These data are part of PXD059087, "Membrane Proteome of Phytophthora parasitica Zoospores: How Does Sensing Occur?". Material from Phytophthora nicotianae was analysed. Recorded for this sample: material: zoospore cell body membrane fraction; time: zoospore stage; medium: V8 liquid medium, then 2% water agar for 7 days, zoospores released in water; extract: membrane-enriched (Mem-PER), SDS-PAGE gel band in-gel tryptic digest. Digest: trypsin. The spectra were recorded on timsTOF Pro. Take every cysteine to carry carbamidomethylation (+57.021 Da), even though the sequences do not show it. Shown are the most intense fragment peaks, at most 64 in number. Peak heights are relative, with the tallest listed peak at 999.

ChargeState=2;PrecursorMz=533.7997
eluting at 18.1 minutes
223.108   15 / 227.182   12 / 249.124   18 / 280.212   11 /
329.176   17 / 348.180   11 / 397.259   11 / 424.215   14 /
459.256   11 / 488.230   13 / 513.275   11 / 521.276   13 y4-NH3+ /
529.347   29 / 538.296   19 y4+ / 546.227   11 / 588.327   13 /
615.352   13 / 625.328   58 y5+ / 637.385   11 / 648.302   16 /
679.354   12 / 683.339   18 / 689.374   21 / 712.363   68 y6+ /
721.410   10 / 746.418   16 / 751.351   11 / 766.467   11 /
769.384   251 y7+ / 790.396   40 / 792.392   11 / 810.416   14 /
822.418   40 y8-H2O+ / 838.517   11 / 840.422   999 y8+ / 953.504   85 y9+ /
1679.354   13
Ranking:
1) LIAGSSYSIR, very high, 99%
Elemental formula: C47H79N13O15 | Calculated mass: 1065.5819 Da | Precursor mass error: +2.8 ppm | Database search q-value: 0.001 | Order taken from the database: Y7-R10